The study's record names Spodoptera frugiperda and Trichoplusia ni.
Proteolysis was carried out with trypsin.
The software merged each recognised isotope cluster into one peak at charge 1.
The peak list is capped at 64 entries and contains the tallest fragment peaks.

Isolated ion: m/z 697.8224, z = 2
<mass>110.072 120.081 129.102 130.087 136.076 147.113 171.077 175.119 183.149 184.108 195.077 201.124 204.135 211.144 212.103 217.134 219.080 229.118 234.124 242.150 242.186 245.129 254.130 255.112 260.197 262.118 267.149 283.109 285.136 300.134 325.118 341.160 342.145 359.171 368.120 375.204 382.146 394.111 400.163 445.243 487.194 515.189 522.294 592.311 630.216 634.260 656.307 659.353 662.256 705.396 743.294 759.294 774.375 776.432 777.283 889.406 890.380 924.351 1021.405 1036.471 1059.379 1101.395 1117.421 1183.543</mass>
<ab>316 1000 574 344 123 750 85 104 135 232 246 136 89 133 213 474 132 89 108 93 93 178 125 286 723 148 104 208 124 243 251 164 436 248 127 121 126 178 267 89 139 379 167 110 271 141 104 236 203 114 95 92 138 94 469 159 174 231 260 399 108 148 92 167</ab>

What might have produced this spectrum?
NPFFDDHFDIK 99%

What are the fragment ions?
110.07 is immonium H | 120.08 is immonium F | 129.10 is y(1)-H2O | 130.09 is y(1)-NH3 | 147.11 is y(1) | 184.11 is a(2) | 195.08 is b(2)-NH3 | 201.12 is internal DI-CO | 212.10 is b(2) | 217.13 is internal PF-CO | 229.12 is internal DI | 242.19 is y(2)-H2O | 245.13 is internal PF | 260.20 is y(2) | 285.14 is internal HF | 341.16 is b(3)-H2O | 342.15 is b(3)-NH3 | 359.17 is b(3) | 368.12 is internal DDH | 400.16 is internal DHF | 515.19 is internal FDDH | 522.29 is y(4) | 659.35 is y(5) | 774.38 is y(6) | 889.41 is y(7) | 1036.47 is y(8) | 1183.54 is y(9)